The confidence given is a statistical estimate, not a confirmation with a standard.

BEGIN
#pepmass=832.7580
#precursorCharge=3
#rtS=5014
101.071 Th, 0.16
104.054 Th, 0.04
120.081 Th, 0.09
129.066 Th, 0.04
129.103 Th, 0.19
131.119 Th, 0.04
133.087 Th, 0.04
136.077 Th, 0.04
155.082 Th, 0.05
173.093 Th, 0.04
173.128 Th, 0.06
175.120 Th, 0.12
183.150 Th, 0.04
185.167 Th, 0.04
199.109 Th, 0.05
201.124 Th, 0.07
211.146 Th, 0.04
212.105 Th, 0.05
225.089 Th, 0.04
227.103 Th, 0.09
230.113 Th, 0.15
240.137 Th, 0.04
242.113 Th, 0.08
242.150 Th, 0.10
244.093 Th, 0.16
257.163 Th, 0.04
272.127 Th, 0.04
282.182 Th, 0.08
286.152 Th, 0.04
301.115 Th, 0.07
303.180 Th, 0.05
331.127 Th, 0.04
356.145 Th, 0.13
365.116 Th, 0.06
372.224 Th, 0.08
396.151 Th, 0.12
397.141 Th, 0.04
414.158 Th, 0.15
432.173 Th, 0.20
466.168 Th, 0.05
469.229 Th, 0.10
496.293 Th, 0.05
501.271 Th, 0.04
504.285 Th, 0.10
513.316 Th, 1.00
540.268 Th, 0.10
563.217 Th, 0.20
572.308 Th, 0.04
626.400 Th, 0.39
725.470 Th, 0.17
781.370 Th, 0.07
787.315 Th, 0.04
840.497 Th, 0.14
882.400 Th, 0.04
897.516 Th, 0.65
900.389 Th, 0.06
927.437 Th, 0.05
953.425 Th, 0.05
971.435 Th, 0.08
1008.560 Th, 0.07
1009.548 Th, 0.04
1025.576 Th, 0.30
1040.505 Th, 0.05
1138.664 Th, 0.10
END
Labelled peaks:
- 175.120: y1
- 303.180: y2
- 513.316: y4
- 257.163: y4++
- 626.400: y5
- 725.470: y6
- 840.497: y7
- 897.516: y8
- 1025.576: y9
- 1138.664: y10
- 129.066: b2
- 244.093: b3
- 331.127: b4
- 432.173: b5
- 787.315: b8
- 900.389: b9
- 971.435: b10
- 286.152: y2-NH3
- 496.293: y4-NH3
- 1008.560: y9-NH3
- 504.285: y9-H2O++
- 953.425: b10-H2O
- 101.071: a2
- 155.082: internal AT-H2O
- 173.093: internal AT
- 183.150: internal LP-CO
- 199.109: internal TP
- 211.146: internal LP
- 212.105: internal TQ-H2O
- 227.103: internal PE
- 230.113: internal TQ
- 242.150: internal QL
- 272.127: internal GDV
- 301.115: internal QGD
- 356.145: internal PEE
- 469.229: internal PEEL
- 540.268: internal PEELA
Proposed peptide: AGDSTPEELASATQLQGDVLPIQR
Probability: 99%
Mods: none
Molecular formula: C105H174N30O40
Theoretical neutral mass: 2495.2504 Da
Intensity explained: 73%
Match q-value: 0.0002
Protein match: 60S ribosomal protein L13 (MARPO_0055s0071, A0A2R6WVD2)
Organism: Marchantia polymorpha
Stretches of unproven order: A1-G2, P6-E8, S11-Q14, P21-I22

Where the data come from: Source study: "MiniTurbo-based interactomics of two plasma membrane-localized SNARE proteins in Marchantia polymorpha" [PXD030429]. Sample organism: Marchantia polymorpha. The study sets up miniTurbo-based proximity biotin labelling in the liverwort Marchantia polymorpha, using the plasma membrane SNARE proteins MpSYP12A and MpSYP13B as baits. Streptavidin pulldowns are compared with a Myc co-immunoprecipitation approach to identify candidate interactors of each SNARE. Protease: trypsin. The spectra come from Q Exactive, and fragmentation was by HCD.